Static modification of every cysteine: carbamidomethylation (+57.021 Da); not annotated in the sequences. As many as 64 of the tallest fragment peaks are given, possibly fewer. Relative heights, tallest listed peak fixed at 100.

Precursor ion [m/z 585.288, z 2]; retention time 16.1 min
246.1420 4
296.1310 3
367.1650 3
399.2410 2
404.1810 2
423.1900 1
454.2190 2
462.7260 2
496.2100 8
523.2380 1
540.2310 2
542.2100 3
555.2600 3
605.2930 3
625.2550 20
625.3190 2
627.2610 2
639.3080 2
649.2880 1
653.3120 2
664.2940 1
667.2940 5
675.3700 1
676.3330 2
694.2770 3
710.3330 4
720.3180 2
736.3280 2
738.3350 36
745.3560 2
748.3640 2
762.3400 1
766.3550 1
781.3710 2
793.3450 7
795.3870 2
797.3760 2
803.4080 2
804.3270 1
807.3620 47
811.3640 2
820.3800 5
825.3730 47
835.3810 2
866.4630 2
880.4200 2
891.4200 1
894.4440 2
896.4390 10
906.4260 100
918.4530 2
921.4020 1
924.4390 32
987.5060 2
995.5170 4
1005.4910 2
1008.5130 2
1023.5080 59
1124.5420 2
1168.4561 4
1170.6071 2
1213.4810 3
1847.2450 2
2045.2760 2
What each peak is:
| m/z | ion |
|---|---|
| 246.1420 | y2 |
| 803.4080 | y7 |
| 296.1310 | b3 |
| 367.1650 | b4 |
| 496.2100 | b5 |
| 625.2550 | b6 |
| 738.3350 | b7 |
| 825.3730 | b8 |
| 924.4390 | b9 |
| 462.7260 | b9++ |
| 1023.5080 | b10 |
| 720.3180 | b7-H2O |
| 807.3620 | b8-H2O |
| 404.1810 | b8-H2O++ |
| 906.4260 | b9-H2O |
| 1005.4910 | b10-H2O |
| 797.3760 | a8 |
| 896.4390 | a9 |
Match: ASHAEELSVVQ [confident]
Modified residues: none
Chemical formula: C49H80N14O19
Theoretical neutral mass: 1168.5724 Da
Cleavages seen: 8 of 10
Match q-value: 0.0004
From protein: Uncharacterized protein (PDIGIT_LOCUS7175, A0A9W4UFV2)
Protein positions: 568-578
Measured neutral mass: 1168.561 Da
Specificity: one end was not made by the enzyme

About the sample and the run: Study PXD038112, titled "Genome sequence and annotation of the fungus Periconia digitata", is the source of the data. Species sampled: Periconia digitata. Recorded for this sample: strain: Y3 (CNCM I-4278); material: mycelium. Cleaved with trypsin. Source instrument: timsTOF Pro.